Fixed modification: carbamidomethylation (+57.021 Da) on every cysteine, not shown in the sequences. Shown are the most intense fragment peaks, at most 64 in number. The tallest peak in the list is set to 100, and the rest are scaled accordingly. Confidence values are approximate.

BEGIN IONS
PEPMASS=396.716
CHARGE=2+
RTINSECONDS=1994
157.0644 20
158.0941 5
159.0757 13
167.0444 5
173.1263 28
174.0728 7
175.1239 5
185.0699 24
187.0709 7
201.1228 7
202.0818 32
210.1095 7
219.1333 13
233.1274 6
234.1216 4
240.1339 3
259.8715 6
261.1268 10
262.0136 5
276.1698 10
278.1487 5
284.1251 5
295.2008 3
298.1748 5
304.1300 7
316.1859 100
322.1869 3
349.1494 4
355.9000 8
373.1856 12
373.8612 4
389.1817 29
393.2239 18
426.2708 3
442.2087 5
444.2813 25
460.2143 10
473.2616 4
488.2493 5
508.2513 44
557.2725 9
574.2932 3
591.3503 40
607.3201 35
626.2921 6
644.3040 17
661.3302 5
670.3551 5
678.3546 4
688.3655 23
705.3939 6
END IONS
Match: SNFKPSL 0.99
PTMs: none | Chemical formula: C36H57N9O11 | Protein: AP-2 complex subunit mu (Ap2m1, P84092) | Protein positions: 309-315 | Termini: one end was not made by the enzyme
Ion assignments: 201.1228 -> y2-H2O, 202.0818 -> b2, 219.1333 -> y2, 276.1698 -> internal-FK, 298.1748 -> y3-H2O, 316.1859 -> y3, 349.1494 -> b3, 426.2708 -> y4-H2O, 444.2813 -> y4, 460.2143 -> b4-NH3, 557.2725 -> b5-NH3, 574.2932 -> b5, 591.3503 -> y5, 644.3040 -> b6-NH3, 661.3302 -> b6, 688.3655 -> y6-NH3, 705.3939 -> y6

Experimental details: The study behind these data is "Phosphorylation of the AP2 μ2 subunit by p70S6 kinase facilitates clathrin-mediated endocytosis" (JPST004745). The sample is from Rattus rattus. The study asks whether p70S6 kinase phosphorylates the μ2 subunit (Ap2m1) of the endocytic adaptor complex AP2. The digesting enzyme was trypsin. Acquisition instrument: LTQ Orbitrap Elite.